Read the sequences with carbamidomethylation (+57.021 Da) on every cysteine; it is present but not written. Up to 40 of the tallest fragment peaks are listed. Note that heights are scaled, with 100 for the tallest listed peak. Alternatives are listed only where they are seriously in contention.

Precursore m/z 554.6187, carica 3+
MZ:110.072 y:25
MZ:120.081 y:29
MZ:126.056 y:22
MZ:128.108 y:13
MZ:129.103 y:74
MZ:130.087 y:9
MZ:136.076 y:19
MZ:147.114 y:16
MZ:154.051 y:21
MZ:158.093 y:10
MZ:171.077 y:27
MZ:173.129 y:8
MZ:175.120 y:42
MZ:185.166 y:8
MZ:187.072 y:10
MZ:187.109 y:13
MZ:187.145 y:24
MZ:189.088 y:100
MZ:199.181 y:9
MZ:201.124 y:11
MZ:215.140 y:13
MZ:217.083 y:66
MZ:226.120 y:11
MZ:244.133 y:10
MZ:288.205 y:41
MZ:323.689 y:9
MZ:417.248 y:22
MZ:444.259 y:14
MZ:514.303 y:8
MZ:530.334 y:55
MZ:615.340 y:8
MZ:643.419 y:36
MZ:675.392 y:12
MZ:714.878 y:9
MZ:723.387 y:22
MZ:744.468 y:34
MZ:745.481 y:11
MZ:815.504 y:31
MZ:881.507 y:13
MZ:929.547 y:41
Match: SEADSDKNATILELR (99%)
Mods: none
Molecular formula: C68H116N20O28
Cleavages seen: 9 of 14
Taxon: Homo sapiens
Neutral mass: 1660.834 Da
Interpreted peaks:
MZ:110.072 y:25 id:none
MZ:120.081 y:29 id:none
MZ:126.056 y:22 id:none
MZ:128.108 y:13 id:none
MZ:129.103 y:74 id:none
MZ:130.087 y:9 id:none
MZ:136.076 y:19 id:none
MZ:147.114 y:16 id:none
MZ:154.051 y:21 id:none
MZ:158.093 y:10 id:y1-NH3
MZ:171.077 y:27 id:none
MZ:173.129 y:8 id:none
MZ:175.120 y:42 id:y1
MZ:185.166 y:8 id:none
MZ:187.072 y:10 id:AD internal
MZ:187.109 y:13 id:none
MZ:187.145 y:24 id:TI-CO internal
MZ:189.088 y:100 id:a2
MZ:199.181 y:9 id:none
MZ:201.124 y:11 id:none
MZ:215.140 y:13 id:TI internal
MZ:217.083 y:66 id:b2
MZ:226.120 y:11 id:none
MZ:244.133 y:10 id:none
MZ:288.205 y:41 id:y2
MZ:323.689 y:9 id:none
MZ:417.248 y:22 id:y3
MZ:444.259 y:14 id:none
MZ:514.303 y:8 id:none
MZ:530.334 y:55 id:y4
MZ:615.340 y:8 id:none
MZ:643.419 y:36 id:y5
MZ:675.392 y:12 id:none
MZ:714.878 y:9 id:y13-NH3++
MZ:723.387 y:22 id:y13++
MZ:744.468 y:34 id:y6
MZ:745.481 y:11 id:none
MZ:815.504 y:31 id:y7
MZ:881.507 y:13 id:none
MZ:929.547 y:41 id:y8

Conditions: This one is from Homo sapiens. Experimental condition: material: integrin adhesion complexes from keratinocytes; time: 72 h culture; extract: DTBP-crosslinked integrin adhesion complex isolation, in-gel trypsin digestion. The proteins were cleaved with trypsin. The instrument was Q Exactive HF.